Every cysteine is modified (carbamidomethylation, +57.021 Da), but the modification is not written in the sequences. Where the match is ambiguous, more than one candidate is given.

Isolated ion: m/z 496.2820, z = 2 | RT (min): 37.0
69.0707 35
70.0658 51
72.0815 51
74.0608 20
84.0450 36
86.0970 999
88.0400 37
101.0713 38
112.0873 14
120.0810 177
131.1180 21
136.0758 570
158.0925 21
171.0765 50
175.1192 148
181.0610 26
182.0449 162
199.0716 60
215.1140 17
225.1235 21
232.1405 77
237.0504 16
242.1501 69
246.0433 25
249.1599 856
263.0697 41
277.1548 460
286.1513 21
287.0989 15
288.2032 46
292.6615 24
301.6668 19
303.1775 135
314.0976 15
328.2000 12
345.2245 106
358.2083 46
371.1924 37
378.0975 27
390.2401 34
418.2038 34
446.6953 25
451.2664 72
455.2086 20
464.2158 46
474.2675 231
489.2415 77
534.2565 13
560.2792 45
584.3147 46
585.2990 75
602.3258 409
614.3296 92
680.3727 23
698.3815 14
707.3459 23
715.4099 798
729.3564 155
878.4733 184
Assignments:
m/z 175.1192: y1 +R
m/z 232.1405: y2 +G
m/z 345.2245: y3 +I
m/z 474.2675: y4 +E
m/z 602.3258: y5 +Q
m/z 301.6668: y5++
m/z 715.4099: y6 +L
m/z 358.2083: y6++
m/z 878.4733: y7 +Y
m/z 277.1548: b2 +IY
m/z 390.2401: b3 +L
m/z 158.0925: y1-NH3
m/z 215.1140: y2-NH3
m/z 328.2000: y3-NH3
m/z 584.3147: y5-H2O
m/z 585.2990: y5-NH3
m/z 292.6615: y5-H2O++
m/z 698.3815: y6-NH3
m/z 249.1599: a2
m/z 242.1501: internal LQ
m/z 371.1924: internal LQE
m/z 534.2565: internal YLQE
m/z 84.0450: imm(E-H2O)
m/z 86.0970: imm(L/I)
m/z 101.0713: imm(Q)
m/z 112.0873: imm(R-NH3)
m/z 136.0758: imm(Y)
Best match: IYLQEIGR, probability 0.99
Mods: none | Theoretical neutral mass: 990.5498 Da | Mass error: -0.4 ppm | Explained intensity: 76% | Cleavages seen: 7 of 7 | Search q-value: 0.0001 | Protein: RNA polymerase sigma factor SigA (sigA, P74565) | Species: Synechocystis sp. | Measured neutral mass: 990.549 Da
Probably co-isolated: DM[Oxidation]DYYLR, 2+, precursor 496.21. Ions: b2 263.0697, y2 288.2032, b3 378.0975, y3 451.2664, y4 614.3296, y5 729.3564

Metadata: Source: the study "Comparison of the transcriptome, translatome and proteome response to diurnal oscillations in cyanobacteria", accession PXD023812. Sample: Synechocystis sp. PCC 6803 substr. GT-I. Sample details: strain: PCC 6803 substrain GT-I; material: cells; medium: BG-11; setting: turbidostat photobioreactor, artificial day-night light regime, 7% CO2. The digest was prepared with trypsin. Run on Q Exactive HF, fragmented with HCD.